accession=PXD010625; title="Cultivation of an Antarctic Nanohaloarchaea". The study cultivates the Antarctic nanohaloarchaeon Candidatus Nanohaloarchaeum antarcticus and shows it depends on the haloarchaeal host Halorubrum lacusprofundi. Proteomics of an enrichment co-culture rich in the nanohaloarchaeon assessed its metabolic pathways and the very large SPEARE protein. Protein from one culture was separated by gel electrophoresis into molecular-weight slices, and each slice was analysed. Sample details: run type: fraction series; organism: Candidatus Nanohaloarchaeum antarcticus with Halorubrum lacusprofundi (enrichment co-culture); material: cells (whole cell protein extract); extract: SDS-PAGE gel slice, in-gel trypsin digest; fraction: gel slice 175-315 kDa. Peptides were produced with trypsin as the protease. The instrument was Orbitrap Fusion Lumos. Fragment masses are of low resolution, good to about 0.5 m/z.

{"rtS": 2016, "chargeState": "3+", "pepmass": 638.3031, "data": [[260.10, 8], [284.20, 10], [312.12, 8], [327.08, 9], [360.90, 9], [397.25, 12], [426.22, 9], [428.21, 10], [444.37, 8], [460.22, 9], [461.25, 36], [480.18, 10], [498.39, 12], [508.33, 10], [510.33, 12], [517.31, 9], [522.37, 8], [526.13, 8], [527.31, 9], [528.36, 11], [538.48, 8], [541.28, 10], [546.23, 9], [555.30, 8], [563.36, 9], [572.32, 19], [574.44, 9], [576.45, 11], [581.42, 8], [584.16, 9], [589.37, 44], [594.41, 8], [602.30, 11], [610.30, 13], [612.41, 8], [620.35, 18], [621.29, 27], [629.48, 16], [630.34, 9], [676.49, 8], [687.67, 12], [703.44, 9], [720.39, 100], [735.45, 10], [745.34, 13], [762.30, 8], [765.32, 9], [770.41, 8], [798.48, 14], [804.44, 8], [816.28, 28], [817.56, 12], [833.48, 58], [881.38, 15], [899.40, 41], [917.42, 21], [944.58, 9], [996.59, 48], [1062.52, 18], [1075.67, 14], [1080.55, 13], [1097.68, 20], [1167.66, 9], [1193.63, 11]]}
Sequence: ADLGGSEDATYLMQSVQK (highly likely)
PTMs: none
Molecular formula: C80H129N21O31S
Calculated mass: 1911.8884 Da
Bond coverage: 7 of 17
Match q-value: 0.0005
Measured neutral mass: 1911.887 Da
Explained peaks:
* 461.25 = y4
* 589.37 = y5
* 720.39 = y6
* 360.90 = y6^2
* 833.48 = y7
* 996.59 = y8
* 1097.68 = y9
* 745.34 = b8
* 816.28 = b9
* 917.42 = b10
* 1193.63 = b12
* 444.37 = y4-17
* 572.32 = y5-17
* 899.40 = b10-18
* 1062.52 = b11-18
* 602.30 = a7
* 1080.55 = b11 or y9-17